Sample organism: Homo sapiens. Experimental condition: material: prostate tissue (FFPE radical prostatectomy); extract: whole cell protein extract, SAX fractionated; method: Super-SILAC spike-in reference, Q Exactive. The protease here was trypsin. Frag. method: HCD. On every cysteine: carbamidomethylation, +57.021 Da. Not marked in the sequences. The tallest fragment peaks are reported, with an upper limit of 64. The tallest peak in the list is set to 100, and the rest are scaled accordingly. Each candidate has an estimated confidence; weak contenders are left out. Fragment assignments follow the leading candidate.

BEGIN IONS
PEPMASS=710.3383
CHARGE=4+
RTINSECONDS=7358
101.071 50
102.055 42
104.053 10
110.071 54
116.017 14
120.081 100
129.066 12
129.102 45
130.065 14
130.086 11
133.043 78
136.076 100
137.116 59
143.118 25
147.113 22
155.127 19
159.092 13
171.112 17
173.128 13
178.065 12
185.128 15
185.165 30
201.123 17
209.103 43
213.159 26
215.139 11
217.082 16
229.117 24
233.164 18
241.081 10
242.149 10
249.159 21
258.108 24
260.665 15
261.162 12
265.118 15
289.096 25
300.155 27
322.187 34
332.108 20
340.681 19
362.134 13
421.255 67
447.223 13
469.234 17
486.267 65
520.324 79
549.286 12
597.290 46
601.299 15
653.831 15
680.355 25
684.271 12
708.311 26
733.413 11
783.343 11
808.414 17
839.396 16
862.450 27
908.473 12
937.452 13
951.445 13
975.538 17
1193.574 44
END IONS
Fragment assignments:
147.113: y1 +K
486.267: y4 +PNQ
601.299: y5 +D
1193.574: y10
597.290: y10^2
653.831: y11^2 +I
951.445: y16^2
209.103: b2 +HA
322.187: b3 +I
421.255: b4 +V
520.324: b5 +V
260.665: b5^2
680.355: b6 +C
340.681: b6^2
808.414: b7 +Q
937.452: b8 +E
469.234: b8^2
129.102: y1-18
130.086: y1-17
185.128: internal AI
185.165: internal IV-28
213.159: internal IV
217.082: internal TD
258.108: internal QE
265.118: internal TY
289.096: internal CQ
332.108: internal TDD
708.311: internal PLNHMD
101.071: immonium Q
102.055: immonium E
104.053: immonium M
110.071: immonium H
133.043: immonium C(cam)
136.076: immonium Y
Candidate: HAIVVCQETDDTYIPLNHMDPNQK
Match confidence: 99%
Not ruled out: nothing close
Modified residues: only the fixed ones
Molecular formula: C121H188N34O41S2
Calculated monoisotopic mass: 2837.3113 Da
Mass error: +4.5 ppm
Matched intensity: 66%
From protein: 2-oxoadipate dehydrogenase complex component E1 (DHTKD1, Q96HY7)
Protein positions: 605-628
Stretches of unproven order: H1-A2, T9-Y13, P15-M19, P21-Q23